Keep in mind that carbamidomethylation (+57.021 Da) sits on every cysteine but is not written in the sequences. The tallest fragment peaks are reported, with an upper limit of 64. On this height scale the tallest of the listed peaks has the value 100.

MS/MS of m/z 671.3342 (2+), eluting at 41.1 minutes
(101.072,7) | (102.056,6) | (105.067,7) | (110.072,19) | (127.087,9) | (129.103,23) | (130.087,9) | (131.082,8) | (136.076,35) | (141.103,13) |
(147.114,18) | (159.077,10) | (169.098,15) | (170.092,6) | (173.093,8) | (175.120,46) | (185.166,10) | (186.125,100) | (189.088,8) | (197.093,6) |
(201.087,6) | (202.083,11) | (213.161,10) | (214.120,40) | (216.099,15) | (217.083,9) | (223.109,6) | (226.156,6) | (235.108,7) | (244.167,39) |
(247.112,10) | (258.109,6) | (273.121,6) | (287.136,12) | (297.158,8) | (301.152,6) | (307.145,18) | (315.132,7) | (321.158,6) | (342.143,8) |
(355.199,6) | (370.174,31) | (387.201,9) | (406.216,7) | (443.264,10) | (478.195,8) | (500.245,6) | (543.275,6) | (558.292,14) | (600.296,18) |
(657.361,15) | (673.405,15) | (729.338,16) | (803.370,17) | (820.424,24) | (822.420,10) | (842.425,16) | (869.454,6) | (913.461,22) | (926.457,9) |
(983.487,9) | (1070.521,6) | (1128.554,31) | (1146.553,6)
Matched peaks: y1 +K (147.11), y2 +C (307.15), y3 +V (406.22), y4 +H (543.28), y5 +G (600.30), y6 +E (729.34), y7 +I (842.43), y8 +A (913.46), y10 +SQ (1128.55), b2 +NV (214.12), b3 +S (301.15), b5 +QA (500.25), y1-H2O (129.10), y1-NH3 (130.09), b2-NH3 (197.09), a2 (186.13), internal SQA (287.14), imm. Q (101.07), imm. E (102.06), imm. H (110.07)
Likeliest peptide: NVSQAIEGHVCK
Conf.: secure, 99%
Calculated monoisotopic mass: 1340.6507 Da
Precursor error: +2.4 ppm
Matched intensity: 42%
Bonds covered: 10 of 11
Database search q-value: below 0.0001
Protein: Clathrin heavy chain (CHC1, A0A1D8PPS9)
Species: Candida albicans
Order not fixed by the main ion series: N1-V2
Probable second peptide in the scan: ASNSYYVDAQPK (2+), giving b2 (159.08), y2 (244.17), b3 (273.12), y4 (443.26), y5 (558.29), y6 (657.36), y7 (820.42), y8 (983.49), y9 (1070.52)

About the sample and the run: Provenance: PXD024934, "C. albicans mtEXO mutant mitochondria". The sample comes from Candida albicans. Peptides were produced with trypsin as the protease. Acquisition: HCD on LTQ Orbitrap Elite.